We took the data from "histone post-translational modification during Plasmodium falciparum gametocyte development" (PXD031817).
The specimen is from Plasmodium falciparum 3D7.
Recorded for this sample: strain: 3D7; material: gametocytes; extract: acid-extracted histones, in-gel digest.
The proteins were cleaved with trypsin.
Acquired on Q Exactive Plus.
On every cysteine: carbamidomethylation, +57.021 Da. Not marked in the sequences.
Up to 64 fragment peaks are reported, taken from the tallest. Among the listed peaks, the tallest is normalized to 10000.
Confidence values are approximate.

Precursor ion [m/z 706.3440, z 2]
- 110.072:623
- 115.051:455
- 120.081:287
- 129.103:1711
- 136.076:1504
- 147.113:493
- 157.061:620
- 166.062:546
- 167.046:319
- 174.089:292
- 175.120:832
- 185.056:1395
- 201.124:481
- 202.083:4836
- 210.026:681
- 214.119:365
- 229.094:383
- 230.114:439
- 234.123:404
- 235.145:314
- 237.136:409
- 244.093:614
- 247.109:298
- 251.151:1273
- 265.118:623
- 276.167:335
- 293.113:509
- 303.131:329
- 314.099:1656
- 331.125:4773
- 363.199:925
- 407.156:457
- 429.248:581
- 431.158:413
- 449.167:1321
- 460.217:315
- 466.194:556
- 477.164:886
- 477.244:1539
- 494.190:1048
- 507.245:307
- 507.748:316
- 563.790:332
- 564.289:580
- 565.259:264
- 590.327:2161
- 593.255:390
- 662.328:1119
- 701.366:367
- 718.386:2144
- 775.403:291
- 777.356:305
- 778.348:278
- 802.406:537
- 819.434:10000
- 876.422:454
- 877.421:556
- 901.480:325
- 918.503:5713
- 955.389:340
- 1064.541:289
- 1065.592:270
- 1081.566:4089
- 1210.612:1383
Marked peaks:
136.076	immonium Y
174.089	a2
175.120	y1
185.056	b2-NH3
201.124	internal-VT
202.083	b2
230.114	internal-TQ
244.093	internal-NE
265.118	internal-EY-CO
276.167	y2
293.113	internal-EY
303.131	a3
314.099	b3-NH3
331.125	b3
363.199	y3
407.156	internal-NEY
460.217	y4-NH3
466.194	a4
477.164	b4-NH3
477.244	y4
494.190	b4
565.259	a5
590.327	y5
593.255	b5
701.366	y6-NH3
718.386	y6
802.406	y7-NH3
819.434	y7
901.480	y8-NH3
918.503	y8
1064.541	y9-NH3
1081.566	y9
1210.612	y10
Sequences that fit:
#1 SNEYVTQLNSTR: 0.99
Elemental formula: C58H94N18O23
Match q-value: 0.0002
Source protein: Importin subunit alpha (PF3D7_0812400, Q8IAW0)
Taxon: Plasmodium falciparum